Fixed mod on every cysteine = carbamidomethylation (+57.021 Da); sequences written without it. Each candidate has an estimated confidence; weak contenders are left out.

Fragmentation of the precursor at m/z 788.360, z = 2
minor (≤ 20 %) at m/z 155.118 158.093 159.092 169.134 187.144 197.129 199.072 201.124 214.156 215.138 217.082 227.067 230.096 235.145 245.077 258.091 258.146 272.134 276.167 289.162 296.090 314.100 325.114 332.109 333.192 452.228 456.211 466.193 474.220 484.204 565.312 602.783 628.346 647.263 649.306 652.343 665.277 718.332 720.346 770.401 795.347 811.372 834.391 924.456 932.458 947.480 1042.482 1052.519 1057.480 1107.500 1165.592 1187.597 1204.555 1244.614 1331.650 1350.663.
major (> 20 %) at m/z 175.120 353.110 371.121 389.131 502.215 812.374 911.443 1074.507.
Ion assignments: y1 +R = 175.120, y2 +N = 289.162, y3 +Y = 452.228, y4 +L = 565.312, y5 +S = 652.343, y6 +C = 812.374, y7 +V = 911.443, y8 +Y = 1074.507, y9 +L = 1187.597, y10 +G = 1244.614, y11 +S = 1331.650, b2 +(ac)-SD = 245.077, b3 +S = 332.109, b4 +G = 389.131, b5 +L = 502.215, b6 +Y = 665.277, y1-NH3 = 158.093, y2-NH3 = 272.134, y6-NH3 = 795.347, y8-NH3 = 1057.480, b2-H2O = 227.067, b3-H2O = 314.100, b4-H2O = 371.121, b5-H2O = 484.204, b6-H2O = 647.263, a2 = 217.082, a5 = 474.220, int(SL) = 201.124, int(SGL) = 258.146
Peptide call: (ac)-SDSGLYVCSLYNR [high]
Modifications: acetylation on the N-terminus; Theoretical neutral mass: 1574.7035 Da; Matched intensity: 71%; Cleavages seen: 11 of 12; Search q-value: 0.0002; Observed mass: 1574.705 Da

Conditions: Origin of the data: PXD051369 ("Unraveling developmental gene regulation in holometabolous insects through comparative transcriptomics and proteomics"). The sample was taken from Bombyx mori. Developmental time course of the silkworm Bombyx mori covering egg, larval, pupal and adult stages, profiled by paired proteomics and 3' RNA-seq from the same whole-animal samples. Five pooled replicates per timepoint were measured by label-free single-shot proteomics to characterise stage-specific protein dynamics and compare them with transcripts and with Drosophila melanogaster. Enzymatic digestion was performed using trypsin. The instrument was Orbitrap Exploris 480, and the fragmentation method was HCD.